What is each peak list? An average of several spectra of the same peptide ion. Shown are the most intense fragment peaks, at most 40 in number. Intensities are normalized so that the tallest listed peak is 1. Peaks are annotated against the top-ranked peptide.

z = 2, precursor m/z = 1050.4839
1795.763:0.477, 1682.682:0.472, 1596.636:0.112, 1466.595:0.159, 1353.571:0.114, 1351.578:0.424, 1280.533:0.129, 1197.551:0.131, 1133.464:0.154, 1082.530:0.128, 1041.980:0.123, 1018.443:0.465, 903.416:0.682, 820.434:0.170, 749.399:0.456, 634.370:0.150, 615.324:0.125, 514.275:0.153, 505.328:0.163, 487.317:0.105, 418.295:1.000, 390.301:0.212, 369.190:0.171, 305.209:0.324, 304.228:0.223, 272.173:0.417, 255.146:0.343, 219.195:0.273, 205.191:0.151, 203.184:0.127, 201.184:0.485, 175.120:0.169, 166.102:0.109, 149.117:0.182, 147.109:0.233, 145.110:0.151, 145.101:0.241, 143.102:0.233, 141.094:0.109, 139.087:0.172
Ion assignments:
mz,ion
175.120,y1 +R
272.173,y2 +P
514.275,y5 +GAN
615.324,y6 +T
903.416,y8 +QC[Carbamidomethyl]
1018.443,y9 +D
1133.464,y10 +D
1280.533,y11 +F
1351.578,y12 +A
1466.595,y13 +D
1682.682,y15 +SE
418.295,b1 +[iTRAQ8plex]-L
505.328,b2 +S
634.370,b3 +E
749.399,b4 +D
820.434,b5 +A
1082.530,b7 +FD
1197.551,b8 +D
255.146,y2-NH3
369.190,y3-NH3
487.317,b2-H2O
390.301,a1
1041.980,prec-NH3++
305.209,intact tag
Leading candidate: [iTRAQ8plex]-LSEDAFDDQC[Carbamidomethyl]TGANPR
Assignment confidence: 99%
Modified residues: an iTRAQ 8-plex tag on the N-terminus and carbamidomethylation on C10 | Theoretical neutral mass: 2098.9533 Da | Bond coverage: 12 of 15 | Protein's organism: Escherichia coli

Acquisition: Source species: Escherichia coli. Precursor fragmentation: HCD.